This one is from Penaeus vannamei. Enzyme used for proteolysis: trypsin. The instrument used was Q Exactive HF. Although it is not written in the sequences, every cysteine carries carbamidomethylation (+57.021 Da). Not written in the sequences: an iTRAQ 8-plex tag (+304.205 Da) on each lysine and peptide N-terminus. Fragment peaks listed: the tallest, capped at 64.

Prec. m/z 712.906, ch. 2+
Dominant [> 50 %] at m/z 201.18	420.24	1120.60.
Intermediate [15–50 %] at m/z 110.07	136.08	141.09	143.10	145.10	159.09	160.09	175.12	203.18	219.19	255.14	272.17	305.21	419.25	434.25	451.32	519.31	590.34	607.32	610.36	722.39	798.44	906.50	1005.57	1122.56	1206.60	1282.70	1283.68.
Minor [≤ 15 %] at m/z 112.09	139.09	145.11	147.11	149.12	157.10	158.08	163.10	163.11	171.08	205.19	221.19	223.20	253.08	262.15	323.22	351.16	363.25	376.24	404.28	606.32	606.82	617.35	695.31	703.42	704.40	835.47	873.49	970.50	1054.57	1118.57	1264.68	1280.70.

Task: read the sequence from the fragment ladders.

Neutral mass 1423.797 Da (precursor m/z 712.906, 2+).

y series, C-terminal residue first, counted from water plus a proton (19.018):
y1 175.12: +156.10 = R
y2 272.17: +97.05 = P
y ion 722.39: +450.22 = an unread stretch
y ion 835.47: +113.08 = L/I
y ion 906.50: +71.03 = A
y ion 1005.57: +99.07 = V
MH+ exceeds the last y ion by 419.23, corresponding to D with the terminal +304.21

b series, N-terminal end first, starting from the mass of a proton (1.007):
b1 420.24: +419.23 = D with the terminal +304.21
b2 519.31: +99.07 = V
b3 590.34: +71.03 = A
b4 703.42: +113.08 = L/I
b ion 1054.57: +351.15 = an unread stretch
What remains between the final b ion and the whole peptide (MH+, less water)? 352.22 = an unread stretch

Joining the ladders at b 1054.57 and y 272.17: 99.07 = V

The steps fix DVAL[351.15]VPR, where a mass stands for residues that they leave open. L = Leu or Ile.

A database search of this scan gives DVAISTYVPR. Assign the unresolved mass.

Gap 351.15 -> STY (351.143)
Its calculated mass is 1423.798 Da, and the precursor gives 1423.797.

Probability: 0.99
Fragment assignments: y1 175.12, y2 272.17, y6 722.39, y7 835.47, y8 906.50, y9 1005.57, b1 420.24, b2 519.31, b3 590.34, b4 703.42, b7 1054.57, y2-17 255.14, b6-18 873.49, precursor-17^2+ 704.40, imm R-17 112.09, imm Y 136.08